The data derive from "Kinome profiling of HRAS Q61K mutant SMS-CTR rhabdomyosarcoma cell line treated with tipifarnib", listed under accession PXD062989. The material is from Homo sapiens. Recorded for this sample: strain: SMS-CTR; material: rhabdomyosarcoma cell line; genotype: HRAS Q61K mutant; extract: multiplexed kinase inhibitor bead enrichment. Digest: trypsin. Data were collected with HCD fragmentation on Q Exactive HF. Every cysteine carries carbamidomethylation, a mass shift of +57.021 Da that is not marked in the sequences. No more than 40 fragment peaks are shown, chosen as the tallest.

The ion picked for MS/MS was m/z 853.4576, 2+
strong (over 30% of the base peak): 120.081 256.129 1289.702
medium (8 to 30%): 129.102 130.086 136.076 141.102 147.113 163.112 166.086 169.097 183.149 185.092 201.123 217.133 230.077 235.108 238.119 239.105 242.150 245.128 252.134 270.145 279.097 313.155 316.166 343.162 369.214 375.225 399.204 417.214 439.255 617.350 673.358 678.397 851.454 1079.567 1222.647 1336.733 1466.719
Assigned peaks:
y1 +K: 147.113
y3 +VE: 375.225
y5 +LE: 617.350
y7 +YA: 851.454
y9 +LD: 1079.567
y11 +PL: 1289.702
b2 +FP: 245.128
b3 +A: 316.166
b4 +T: 417.214
y1-H2O: 129.102
y1-NH3: 130.086
b4-H2O: 399.204
a2: 217.133
int. PA-CO: 141.102
int. PA: 169.097
int. YA: 235.108
int. PAT-H2O: 252.134
int. PAT: 270.145
int. DY: 279.097
int. PLLD: 439.255
int. PLLDYA: 673.358
imm(F): 120.081
imm(Y): 136.076
Matches:
- FPATPLLDYALEVEK (0.99)
Share of listed intensity explained: 65%; Bonds covered: 8 of 14; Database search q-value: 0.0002; Protein match: ATP-citrate synthase (ACLY, P53396); Residues: 998-1012; Termini: one end was not made by the enzyme; Order not shown by the fragments: F1-P2, P5-L6, L7-D8, Y9-A10, L11-E12, V13-E14